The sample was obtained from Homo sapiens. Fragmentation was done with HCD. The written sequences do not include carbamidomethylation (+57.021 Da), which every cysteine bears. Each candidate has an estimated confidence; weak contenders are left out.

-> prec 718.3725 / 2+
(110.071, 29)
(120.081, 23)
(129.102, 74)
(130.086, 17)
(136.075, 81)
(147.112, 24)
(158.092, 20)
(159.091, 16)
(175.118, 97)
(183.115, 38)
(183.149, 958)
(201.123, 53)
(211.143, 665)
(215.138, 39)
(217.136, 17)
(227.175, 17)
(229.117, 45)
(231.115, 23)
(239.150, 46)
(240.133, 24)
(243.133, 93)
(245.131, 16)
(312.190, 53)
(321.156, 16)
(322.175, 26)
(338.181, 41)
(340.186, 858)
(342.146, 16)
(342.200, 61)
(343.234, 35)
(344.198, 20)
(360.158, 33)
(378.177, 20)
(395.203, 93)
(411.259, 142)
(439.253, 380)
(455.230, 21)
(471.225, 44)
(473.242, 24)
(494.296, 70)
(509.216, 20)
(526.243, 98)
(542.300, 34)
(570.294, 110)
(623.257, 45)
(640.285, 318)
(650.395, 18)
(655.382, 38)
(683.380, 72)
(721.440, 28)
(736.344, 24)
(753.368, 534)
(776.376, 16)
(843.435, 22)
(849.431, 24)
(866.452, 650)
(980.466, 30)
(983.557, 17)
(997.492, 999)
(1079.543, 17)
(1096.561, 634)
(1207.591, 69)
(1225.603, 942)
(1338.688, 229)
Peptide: PLEVMLLNMGYR, probability 99%
Monoisotopic mass: 1434.7363 Da
Precursor error: -4.1 ppm
Bond coverage: 11 of 11
Protein: WD and tetratricopeptide repeats protein 1 (WDTC1, Q8N5D0)
Protein's organism: Homo sapiens
Residues whose order the peaks leave open: none
Matched peaks: 175.118 (y1 +R), 338.181 (y2 +Y), 395.203 (y3 +G), 526.243 (y4 +M), 640.285 (y5 +N), 753.368 (y6 +L), 866.452 (y7 +L), 997.492 (y8 +M), 1096.561 (y9 +V), 1225.603 (y10 +E), 1338.688 (y11 +L), 211.143 (b2 +PL), 340.186 (b3 +E), 439.253 (b4 +V), 570.294 (b5 +M), 683.380 (b6 +L), 158.092 (y1-NH3), 321.156 (y2-NH3), 378.177 (y3-NH3), 509.216 (y4-NH3), 623.257 (y5-NH3), 736.344 (y6-NH3), 849.431 (y7-NH3), 980.466 (y8-NH3), 1079.543 (y9-NH3), 1207.591 (y10-H2O), 322.175 (b3-H2O), 183.149 (a2), 312.190 (a3), 411.259 (a4), 542.300 (a5), 655.382 (a6), 201.123 (EV-CO internal), 215.138 (LE-CO internal), 217.136 (ML-CO internal), 227.175 (LL internal), 229.117 (EV internal), 231.115 (VM internal), 243.133 (LE internal), 245.131 (ML internal), 342.146 (EVM-H2O internal), 342.200 (LEV internal), 344.198 (VML internal), 360.158 (EVM internal), 473.242 (LEVM internal), 136.075 (imm. Y)